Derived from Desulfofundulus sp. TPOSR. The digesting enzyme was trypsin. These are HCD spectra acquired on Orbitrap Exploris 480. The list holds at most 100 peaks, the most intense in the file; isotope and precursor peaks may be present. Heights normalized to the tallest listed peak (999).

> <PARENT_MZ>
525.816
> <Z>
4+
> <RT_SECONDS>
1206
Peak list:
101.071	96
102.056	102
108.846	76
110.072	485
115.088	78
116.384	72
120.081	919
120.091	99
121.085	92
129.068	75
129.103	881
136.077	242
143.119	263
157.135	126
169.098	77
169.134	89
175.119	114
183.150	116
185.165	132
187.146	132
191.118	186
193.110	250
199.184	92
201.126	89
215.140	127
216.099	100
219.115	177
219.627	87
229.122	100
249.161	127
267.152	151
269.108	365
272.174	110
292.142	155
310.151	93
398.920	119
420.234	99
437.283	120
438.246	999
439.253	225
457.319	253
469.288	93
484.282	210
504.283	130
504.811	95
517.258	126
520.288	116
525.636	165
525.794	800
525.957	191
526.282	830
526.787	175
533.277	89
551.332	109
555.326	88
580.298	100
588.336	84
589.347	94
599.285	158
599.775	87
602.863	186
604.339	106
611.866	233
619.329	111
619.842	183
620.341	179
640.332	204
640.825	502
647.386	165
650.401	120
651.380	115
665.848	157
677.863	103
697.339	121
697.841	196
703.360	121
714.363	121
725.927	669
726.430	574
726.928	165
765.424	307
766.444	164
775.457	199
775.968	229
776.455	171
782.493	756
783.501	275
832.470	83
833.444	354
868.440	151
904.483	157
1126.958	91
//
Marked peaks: 438.25 y4, 219.63 y4 2+, 551.33 y5 +L, 650.40 y6 +V, 765.42 y7 +D, 604.34 y11 2+, 611.87 b11 2+, 725.93 b13 2+ +LD, 484.28 b13 3+, 775.46 b14 2+ +V, 129.10 y1-H2O, 420.23 y4-H2O, 602.86 b11-H2O 2+, 766.44 b14-H2O 2+, 292.14 int. PGH, 101.07 immonium Q, 110.07 immonium H, 439.25 y4 M+1, 726.43 b13 2+ M+1, 726.93 b13 2+ M+2
First choice: KVRPGQKVDITLDVLPGHK (90%)
Modifications: none | Elemental formula: C94H162N28O26 | Calculated mass: 2099.2215 Da | Explained intensity: 31% | Bond coverage: 6 of 18 | Protein match: Biotin-lipoyl like (SAMN02745219_02167, A0A1M6I130)